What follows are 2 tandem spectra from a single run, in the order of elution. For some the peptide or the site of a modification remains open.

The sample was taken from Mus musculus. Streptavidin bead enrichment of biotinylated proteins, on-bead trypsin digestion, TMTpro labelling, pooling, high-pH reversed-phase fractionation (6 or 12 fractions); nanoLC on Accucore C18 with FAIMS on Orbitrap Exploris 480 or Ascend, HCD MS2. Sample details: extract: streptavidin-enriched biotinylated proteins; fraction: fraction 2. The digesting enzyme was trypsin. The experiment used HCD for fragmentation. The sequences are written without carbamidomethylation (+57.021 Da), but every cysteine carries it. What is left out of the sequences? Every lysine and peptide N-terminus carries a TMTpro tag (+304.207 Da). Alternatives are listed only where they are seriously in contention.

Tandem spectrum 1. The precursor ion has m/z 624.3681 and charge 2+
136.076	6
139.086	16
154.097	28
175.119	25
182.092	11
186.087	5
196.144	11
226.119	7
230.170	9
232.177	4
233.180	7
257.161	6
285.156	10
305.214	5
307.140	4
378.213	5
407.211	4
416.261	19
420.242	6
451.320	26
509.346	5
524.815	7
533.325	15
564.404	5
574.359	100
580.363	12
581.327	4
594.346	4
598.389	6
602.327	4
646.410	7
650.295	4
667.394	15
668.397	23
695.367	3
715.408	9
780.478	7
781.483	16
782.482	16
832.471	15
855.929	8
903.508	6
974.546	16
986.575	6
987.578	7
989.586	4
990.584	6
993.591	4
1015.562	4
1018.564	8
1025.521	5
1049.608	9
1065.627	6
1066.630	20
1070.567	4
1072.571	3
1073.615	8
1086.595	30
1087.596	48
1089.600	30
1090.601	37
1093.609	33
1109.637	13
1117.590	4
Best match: DILEGIQR
Confidence in the match: possible
Peak annotations: y1 +R at 175.119, y3 +IQ at 416.261, y5 +EG at 602.327, y6 +L at 715.408, b1 +D at 420.242, b2 +I at 533.325, b3 +L at 646.410, b5 +EG at 832.471, b7 +IQ at 1073.615, whole tag at 305.214

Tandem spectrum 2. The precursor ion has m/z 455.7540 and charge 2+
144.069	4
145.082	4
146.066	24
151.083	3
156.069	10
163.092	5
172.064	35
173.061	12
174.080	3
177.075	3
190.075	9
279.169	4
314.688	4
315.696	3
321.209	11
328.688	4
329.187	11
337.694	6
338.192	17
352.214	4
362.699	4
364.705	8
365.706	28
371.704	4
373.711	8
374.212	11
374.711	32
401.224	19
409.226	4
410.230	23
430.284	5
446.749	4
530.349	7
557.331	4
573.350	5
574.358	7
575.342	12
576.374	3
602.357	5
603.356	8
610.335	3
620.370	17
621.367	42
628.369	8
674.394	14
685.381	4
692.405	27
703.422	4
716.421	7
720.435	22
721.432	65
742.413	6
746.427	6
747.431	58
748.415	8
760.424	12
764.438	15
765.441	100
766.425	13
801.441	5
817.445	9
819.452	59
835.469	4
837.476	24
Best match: no reliable match